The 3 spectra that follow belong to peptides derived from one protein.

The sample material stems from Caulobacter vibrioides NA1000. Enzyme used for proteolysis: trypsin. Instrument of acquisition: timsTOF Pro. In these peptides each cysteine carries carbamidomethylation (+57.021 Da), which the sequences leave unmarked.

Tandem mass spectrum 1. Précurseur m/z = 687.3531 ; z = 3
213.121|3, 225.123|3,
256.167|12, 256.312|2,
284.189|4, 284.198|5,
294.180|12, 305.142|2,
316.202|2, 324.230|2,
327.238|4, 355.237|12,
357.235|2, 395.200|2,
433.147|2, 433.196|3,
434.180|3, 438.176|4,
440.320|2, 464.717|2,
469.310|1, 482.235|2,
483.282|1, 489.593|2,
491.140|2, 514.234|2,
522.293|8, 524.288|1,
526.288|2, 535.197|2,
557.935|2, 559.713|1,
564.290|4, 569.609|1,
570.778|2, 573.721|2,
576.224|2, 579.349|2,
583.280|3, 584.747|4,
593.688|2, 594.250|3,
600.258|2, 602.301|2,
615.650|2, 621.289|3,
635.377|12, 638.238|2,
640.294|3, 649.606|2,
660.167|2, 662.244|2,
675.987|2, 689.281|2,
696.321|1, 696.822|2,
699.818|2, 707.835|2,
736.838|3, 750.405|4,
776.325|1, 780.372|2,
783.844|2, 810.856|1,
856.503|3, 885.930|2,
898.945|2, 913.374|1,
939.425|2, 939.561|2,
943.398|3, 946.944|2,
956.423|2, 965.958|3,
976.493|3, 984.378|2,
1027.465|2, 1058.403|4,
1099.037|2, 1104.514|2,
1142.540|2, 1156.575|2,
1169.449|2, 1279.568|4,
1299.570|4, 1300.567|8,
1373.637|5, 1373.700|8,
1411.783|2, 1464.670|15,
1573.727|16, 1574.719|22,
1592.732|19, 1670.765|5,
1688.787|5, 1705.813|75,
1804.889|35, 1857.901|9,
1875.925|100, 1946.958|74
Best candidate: IAAVLQGQHDNYDIDLFK
Match confidence: 0.99
Runners-up: n/a
Peak labels:
256.167 → b3
284.198 → internal-AVL
294.180 → y2
327.238 → a4
355.237 → b4
438.176 → internal-GQHD
522.293 → y4
579.349 → b6-NH3
602.301 → y15+++
635.377 → y5
640.294 → y10++
750.405 → y6
1142.540 → y9
1464.670 → y12
1574.719 → y13-H2O
1592.732 → y13
1688.787 → y14-NH3
1705.813 → y14
1804.889 → y15
1857.901 → y16-H2O
1875.925 → y16
1946.958 → y17

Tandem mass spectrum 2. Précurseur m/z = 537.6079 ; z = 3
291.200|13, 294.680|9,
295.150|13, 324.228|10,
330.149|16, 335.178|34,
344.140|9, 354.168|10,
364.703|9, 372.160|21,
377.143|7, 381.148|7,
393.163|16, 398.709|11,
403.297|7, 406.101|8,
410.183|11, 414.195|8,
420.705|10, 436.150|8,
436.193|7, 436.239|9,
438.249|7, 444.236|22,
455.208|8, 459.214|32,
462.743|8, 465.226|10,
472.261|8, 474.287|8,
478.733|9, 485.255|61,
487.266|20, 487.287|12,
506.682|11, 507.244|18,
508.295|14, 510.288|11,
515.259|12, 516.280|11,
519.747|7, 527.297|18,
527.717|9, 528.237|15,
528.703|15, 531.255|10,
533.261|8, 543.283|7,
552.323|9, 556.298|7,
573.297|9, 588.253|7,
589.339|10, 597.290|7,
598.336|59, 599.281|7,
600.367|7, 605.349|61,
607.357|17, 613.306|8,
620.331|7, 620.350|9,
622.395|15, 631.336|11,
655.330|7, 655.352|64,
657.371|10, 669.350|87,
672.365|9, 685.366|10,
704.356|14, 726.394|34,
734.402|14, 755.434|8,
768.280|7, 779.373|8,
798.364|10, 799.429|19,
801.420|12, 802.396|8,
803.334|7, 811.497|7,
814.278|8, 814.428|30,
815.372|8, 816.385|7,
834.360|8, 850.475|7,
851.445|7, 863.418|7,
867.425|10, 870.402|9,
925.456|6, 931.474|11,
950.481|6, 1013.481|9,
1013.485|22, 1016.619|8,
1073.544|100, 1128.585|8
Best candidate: HAYLLGASEPLM[Oxidation]HR
Match confidence: 0.99
Runners-up: n/a
Peak labels:
295.150 → y2-NH3
335.178 → y5++
372.160 → b3
459.214 → y3
478.733 → y8++
485.255 → b4
507.244 → y9++
516.280 → precursor-CH4SO+++
598.336 → b5
605.349 → y5-CH4SO
620.331 → y11++
655.352 → b6
669.350 → y5
726.394 → b7
867.425 → y7-H2O
1013.485 → y9

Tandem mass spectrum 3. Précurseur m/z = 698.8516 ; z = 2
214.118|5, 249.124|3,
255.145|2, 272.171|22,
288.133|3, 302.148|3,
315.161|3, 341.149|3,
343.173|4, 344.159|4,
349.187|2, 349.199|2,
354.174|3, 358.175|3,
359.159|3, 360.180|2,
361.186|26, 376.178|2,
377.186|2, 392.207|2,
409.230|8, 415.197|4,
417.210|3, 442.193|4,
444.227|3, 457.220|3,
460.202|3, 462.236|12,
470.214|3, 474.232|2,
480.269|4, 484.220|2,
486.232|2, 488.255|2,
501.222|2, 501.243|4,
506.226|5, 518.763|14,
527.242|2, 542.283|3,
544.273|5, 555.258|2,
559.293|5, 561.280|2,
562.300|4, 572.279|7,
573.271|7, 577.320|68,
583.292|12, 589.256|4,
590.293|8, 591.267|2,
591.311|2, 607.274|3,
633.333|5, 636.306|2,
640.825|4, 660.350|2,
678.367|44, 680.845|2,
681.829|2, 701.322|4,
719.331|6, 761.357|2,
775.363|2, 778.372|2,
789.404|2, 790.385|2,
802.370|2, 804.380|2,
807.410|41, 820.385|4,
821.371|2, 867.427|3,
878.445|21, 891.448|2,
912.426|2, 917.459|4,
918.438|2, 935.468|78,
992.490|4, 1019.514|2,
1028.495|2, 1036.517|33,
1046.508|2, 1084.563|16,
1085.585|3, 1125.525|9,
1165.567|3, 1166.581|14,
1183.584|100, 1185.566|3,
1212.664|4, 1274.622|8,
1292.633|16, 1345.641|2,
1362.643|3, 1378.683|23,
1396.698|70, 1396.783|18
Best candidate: NVFTGAETPAHPR
Match confidence: 0.99
Runners-up: n/a
Peak labels:
214.118 → b2
249.124 → internal-FT
255.145 → y2-NH3
272.171 → y2
343.173 → b3-H2O
344.159 → b3-NH3
359.159 → internal-TGAE
361.186 → b3
392.207 → y3-NH3
409.230 → y3
444.227 → b4-H2O
462.236 → b4
480.269 → y4
501.243 → b5-H2O
518.763 → y10++
562.300 → a6
572.279 → b6-H2O
573.271 → b6-NH3
577.320 → y5
583.292 → y11-H2O++
590.293 → b6
660.350 → y6-H2O
678.367 → y6
701.322 → b7-H2O
719.331 → b7
789.404 → y7-H2O
790.385 → y7-NH3
802.370 → b8-H2O
807.410 → y7
820.385 → b8
878.445 → y8
917.459 → y9-H2O
918.438 → y9-NH3
935.468 → y9
1036.517 → y10
1125.525 → b11
1165.567 → y11-H2O
1183.584 → y11
1396.698 → precursor

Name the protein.
Alanine--tRNA ligase (alaS, Q9A5C1).

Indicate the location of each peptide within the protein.
NVFTGAETPAHPR (48-60), IAAVLQGQHDNYDIDLFK (234-251), HAYLLGASEPLMHR (312-325).

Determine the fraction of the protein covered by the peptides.
45 of 880 residues (5%).